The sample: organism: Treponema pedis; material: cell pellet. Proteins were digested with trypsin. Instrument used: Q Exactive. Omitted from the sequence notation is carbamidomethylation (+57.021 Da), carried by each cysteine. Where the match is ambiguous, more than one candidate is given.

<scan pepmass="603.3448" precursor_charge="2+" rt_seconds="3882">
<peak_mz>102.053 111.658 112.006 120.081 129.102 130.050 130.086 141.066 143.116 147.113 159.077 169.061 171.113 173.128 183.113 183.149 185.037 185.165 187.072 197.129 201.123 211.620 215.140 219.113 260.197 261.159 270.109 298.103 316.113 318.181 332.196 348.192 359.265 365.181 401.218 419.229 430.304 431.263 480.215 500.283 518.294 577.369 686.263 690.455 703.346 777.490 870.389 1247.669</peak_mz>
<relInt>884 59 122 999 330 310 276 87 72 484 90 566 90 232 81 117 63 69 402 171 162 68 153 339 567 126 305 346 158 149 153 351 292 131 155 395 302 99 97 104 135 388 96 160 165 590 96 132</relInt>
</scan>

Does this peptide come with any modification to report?
Modifications to report: none.

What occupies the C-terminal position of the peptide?
K (lysine).

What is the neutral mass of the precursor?
The neutral mass is 1204.675 Da, from (m/z − 1.00728) × 2.

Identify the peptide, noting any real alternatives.
EGELSLFAVLK
Certainty: 99%

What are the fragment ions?
102.053: a1; 120.081: imm. F; 129.102: y1-H2O; 130.086: y1-NH3; 143.116: int(AV-CO); 147.113: y1; 159.077: a2; 169.061: b2-H2O; 171.113: int(AV); 173.128: int(LS-CO); 183.113: int(LS-H2O); 187.072: b2; 201.123: int(LS); 219.113: int(FA); 260.197: y2; 261.159: int(LF); 298.103: b3-H2O; 316.113: b3; 318.181: int(FAV); 332.196: int(LFA); 348.192: int(SLF); 359.265: y3; 419.229: int(SLFA); 430.304: y4; 431.263: int(LFAV); 577.369: y5; 690.455: y6; 777.490: y7

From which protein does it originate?
Oleoyl-ACP hydrolase (TPE_1742, S6A491, Treponema pedis), residues 17 to 27.

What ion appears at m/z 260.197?
m/z 260.197 is due to y2, that is, the last 2 residues (LK), charge 1+.

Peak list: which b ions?
b2 and b3.

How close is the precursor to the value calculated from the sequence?
The m/z calculates to 603.3424, so the error is +3.9 ppm.